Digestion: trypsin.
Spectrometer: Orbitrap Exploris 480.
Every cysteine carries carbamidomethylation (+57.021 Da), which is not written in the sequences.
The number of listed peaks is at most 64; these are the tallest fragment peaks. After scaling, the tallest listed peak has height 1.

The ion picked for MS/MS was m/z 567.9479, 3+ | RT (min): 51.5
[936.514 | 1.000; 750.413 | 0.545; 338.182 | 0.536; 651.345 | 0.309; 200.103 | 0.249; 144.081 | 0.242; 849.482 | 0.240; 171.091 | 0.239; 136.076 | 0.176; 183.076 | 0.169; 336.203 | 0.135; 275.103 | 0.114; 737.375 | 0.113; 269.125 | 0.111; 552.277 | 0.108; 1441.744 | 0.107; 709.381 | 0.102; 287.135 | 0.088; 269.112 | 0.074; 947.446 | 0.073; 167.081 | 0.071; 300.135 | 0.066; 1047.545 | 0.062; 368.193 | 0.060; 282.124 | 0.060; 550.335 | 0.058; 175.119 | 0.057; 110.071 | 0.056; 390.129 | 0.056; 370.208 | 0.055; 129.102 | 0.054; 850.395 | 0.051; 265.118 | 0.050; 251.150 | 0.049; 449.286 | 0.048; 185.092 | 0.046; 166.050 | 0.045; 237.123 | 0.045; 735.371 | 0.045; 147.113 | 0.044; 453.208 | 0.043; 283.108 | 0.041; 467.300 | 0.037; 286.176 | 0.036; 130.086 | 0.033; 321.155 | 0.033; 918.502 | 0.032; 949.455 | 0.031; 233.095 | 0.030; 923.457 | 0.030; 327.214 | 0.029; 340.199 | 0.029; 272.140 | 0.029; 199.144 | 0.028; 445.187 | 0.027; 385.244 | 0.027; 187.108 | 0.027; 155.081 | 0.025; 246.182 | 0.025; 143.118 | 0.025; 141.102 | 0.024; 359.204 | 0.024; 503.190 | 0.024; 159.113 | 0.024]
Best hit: EMGIRPAPDSECLVK - 90%
Mods: only the fixed ones | Matched intensity: 10% | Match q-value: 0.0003
Fragment matches:
147.113,y1
246.182,y2
735.371,y6
368.193,y6++
850.395,y7
947.446,y8
1441.744,y13
129.102,y1-H2O
130.086,y1-NH3
737.375,b7-H2O
949.455,b9-H2O
233.095,a2
Likely co-fragmented peptide: AQSVVVVDYR/2 at m/z 568.31, with y1 175.119, b2 200.103, b3 287.135, y2 338.182, y3 453.208, y4 552.277, y5 651.345, y6 750.413, y7 849.482, y8 936.514